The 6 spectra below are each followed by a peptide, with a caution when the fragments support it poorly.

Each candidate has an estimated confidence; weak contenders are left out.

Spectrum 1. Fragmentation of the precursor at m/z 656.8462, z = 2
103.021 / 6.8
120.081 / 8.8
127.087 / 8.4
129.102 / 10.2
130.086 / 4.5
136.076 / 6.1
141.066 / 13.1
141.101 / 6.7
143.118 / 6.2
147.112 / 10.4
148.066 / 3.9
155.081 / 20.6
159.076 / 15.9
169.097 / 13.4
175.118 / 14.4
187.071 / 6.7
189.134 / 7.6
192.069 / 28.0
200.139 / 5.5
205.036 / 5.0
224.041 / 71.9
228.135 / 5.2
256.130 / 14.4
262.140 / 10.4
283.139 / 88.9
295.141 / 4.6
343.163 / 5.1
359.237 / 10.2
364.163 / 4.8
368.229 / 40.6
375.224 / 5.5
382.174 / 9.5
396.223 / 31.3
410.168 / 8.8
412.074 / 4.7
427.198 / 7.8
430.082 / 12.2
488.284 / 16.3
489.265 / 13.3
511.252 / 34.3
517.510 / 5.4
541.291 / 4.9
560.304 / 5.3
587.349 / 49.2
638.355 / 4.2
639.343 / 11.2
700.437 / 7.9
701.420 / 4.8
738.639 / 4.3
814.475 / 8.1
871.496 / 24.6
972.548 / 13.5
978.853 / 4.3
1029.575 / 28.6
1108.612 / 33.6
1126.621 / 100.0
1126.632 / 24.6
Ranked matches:
#1 GEPGTGNIVE(+14.02)AVR (moderate, 65%)
#2 GEPGTGNIVEAVR(+14.02) (very weak, 20%)
Observed mass: 1311.678 Da
Ion assignments (first sequence):
175.12,y1
488.28,y4
587.35,y5
700.44,y6
814.48,y7
871.50,y8
972.55,y9
1029.58,y10
1126.62,y11
187.07,b2
1108.61,y11-H2O
159.08,a2
256.13,a3

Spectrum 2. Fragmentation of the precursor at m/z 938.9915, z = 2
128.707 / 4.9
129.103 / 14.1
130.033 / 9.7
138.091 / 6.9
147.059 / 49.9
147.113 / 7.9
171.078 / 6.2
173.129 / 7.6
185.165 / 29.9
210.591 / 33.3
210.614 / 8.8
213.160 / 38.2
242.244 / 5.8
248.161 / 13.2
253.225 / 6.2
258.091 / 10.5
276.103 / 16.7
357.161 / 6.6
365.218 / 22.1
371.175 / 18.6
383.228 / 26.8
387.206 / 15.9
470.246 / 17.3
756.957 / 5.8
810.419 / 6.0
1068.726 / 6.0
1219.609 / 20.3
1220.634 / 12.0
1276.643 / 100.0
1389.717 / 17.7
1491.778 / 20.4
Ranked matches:
#1 IVC[+71.0371]TIGPASESIE[+14.0157]MLTK (very weak, 20%)
#2 IVC[+71.0371]TIGPASE[+14.0157]SIEMLTK (very weak, 20%)
Observed mass: 1875.968 Da
Ion assignments (first sequence):
147.11,y1
248.16,y2
1219.61,y11
1276.64,y12
1389.72,y13
213.16,b2
387.21,b3
129.10,y1-H2O
470.25,b4-H2O
185.17,a2
258.09,int. C[+71.0371]T-H2O
276.10,int. C[+71.0371]T

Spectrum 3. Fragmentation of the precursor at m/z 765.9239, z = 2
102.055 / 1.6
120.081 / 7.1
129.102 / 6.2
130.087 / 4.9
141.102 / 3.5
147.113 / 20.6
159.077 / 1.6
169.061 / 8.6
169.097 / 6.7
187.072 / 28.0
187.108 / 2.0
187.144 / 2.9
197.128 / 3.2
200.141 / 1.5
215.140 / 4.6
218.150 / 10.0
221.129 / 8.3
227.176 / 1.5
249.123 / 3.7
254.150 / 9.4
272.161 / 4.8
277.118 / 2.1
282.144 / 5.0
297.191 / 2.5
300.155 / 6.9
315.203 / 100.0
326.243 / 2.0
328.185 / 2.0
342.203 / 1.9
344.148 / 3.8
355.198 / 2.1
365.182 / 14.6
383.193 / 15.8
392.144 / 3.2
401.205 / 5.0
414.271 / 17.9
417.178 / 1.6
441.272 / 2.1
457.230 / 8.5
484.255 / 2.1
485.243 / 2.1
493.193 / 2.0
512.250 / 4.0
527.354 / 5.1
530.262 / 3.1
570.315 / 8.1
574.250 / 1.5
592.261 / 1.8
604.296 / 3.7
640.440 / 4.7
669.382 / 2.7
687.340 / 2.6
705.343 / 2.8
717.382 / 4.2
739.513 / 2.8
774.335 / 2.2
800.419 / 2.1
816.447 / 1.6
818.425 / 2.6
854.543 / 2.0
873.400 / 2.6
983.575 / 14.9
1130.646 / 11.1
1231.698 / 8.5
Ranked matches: no confident match
Observed mass: 1529.833 Da

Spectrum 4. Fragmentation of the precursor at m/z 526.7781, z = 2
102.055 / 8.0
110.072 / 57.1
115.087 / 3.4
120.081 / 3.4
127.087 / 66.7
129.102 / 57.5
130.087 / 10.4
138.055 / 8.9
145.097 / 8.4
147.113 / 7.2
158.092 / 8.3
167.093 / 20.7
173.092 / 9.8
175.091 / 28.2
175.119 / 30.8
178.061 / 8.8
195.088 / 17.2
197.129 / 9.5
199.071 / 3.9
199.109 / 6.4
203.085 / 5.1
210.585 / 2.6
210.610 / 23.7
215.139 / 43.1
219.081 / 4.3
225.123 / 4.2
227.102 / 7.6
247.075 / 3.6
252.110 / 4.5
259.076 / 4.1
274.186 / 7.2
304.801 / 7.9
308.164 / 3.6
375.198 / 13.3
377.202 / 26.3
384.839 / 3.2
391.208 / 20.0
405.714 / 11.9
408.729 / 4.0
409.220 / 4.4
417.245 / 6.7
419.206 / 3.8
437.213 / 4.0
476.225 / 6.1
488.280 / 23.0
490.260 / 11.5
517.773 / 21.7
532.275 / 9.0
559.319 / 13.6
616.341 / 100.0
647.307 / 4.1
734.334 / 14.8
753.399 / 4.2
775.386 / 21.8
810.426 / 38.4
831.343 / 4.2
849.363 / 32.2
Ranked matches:
#1 EIGHGALGE(+14.02)R (strong, 90%)
Elemental formula: C44H73N15O15
Mass error: +0.6 ppm
Bond coverage: 7 of 9
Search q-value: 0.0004
Observed mass: 1051.542 Da
Ion assignments:
175.12,y1
375.20,y3
488.28,y4
559.32,y5
616.34,y6
753.40,y7
377.20,y7++
810.43,y8
405.71,y8++
437.21,b4
158.09,y1-NH3
225.12,b2-H2O
419.21,b4-H2O
476.23,b5-H2O
102.06,a1
215.14,a2
409.22,a4
517.77,p-H2O++
167.09,int. GH-CO
195.09,int. GH
252.11,int. GHG
110.07,imm. H

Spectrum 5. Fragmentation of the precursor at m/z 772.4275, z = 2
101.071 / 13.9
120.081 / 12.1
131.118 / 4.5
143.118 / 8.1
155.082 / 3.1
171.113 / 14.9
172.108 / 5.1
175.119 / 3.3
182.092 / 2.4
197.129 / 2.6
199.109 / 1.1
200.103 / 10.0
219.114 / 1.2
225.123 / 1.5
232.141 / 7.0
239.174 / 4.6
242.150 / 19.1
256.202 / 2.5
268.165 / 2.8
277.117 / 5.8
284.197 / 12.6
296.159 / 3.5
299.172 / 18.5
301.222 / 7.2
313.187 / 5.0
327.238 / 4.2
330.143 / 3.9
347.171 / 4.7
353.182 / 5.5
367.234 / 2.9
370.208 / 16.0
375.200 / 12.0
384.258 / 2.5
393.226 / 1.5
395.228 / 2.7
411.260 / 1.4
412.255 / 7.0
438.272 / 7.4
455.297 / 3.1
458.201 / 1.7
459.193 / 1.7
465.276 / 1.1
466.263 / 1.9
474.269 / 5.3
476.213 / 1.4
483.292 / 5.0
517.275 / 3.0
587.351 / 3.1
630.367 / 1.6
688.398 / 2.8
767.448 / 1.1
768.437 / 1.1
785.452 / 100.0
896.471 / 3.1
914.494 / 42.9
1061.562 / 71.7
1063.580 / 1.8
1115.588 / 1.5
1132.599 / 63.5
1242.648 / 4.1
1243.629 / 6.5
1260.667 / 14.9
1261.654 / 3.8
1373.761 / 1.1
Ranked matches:
#1 LGIQAFEPTLVE(+14.02)GR (strong, 90%)
Elemental formula: C70H114N18O21
Mass error: -0.1 ppm
Bond coverage: 12 of 13
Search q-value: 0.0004
Observed mass: 1542.840 Da
Ion assignments:
175.12,y1
232.14,y2
375.20,y3
474.27,y4
587.35,y5
688.40,y6
785.45,y7
393.23,y7++
914.49,y8
1061.56,y9
1132.60,y10
1260.67,y11
171.11,b2
284.20,b3
412.26,b4
483.29,b5
630.37,b6
767.45,y7-H2O
1242.65,y11-H2O
1243.63,y11-NH3
395.23,b4-NH3
466.26,b5-NH3
143.12,a2
256.20,a3
384.26,a4
455.30,a5
172.11,int. QA-CO
199.11,int. PT
200.10,int. QA
219.11,int. AF
242.15,int. IQ
277.12,int. FE
299.17,int. GIQ
313.19,int. IQA
347.17,int. QAF
370.21,int. GIQA
411.26,int. PTLV
476.21,int. QAFE
101.07,imm. Q
120.08,imm. F

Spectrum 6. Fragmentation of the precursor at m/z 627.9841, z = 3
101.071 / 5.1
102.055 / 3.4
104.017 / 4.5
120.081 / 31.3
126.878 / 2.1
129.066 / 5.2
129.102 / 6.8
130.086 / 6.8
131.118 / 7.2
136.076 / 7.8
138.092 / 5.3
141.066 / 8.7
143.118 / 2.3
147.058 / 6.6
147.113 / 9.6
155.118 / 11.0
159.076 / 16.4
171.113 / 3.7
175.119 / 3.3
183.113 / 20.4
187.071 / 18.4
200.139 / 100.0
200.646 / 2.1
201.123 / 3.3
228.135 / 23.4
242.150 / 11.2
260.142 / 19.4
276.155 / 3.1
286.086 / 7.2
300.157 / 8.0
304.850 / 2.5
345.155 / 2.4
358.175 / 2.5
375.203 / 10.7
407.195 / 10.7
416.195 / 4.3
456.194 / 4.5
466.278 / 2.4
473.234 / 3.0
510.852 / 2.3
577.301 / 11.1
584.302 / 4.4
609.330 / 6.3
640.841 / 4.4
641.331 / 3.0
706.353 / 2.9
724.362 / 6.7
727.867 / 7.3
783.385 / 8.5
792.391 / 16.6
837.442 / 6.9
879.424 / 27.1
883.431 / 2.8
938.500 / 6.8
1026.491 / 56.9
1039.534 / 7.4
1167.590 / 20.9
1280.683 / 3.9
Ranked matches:
#1 GELQC[+71.0371]IGATTLDE[+14.0157]YRK (very weak, 35%)
Observed mass: 1880.930 Da
Ion assignments:
147.11,y1
466.28,y3
609.33,y4
724.36,y5
837.44,y6
938.50,y7
1039.53,y8
1167.59,y10
584.30,y10++
1280.68,y11
640.84,y11++
727.87,y12++
187.07,b2
300.16,b3
129.10,y1-H2O
130.09,y1-NH3
706.35,y5-H2O
783.39,y13-NH3++
159.08,a2
242.15,int. IGA
345.16,int. C[+71.0371]IG
416.20,int. LQC[+71.0371]
101.07,imm. Q
102.06,imm. E
136.08,imm. Y

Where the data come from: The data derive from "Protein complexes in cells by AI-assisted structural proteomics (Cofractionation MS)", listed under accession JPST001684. This one is from Bacillus subtilis subsp. subtilis str. 168. Peptides were produced with trypsin as the protease. Data acquired on Q Exactive.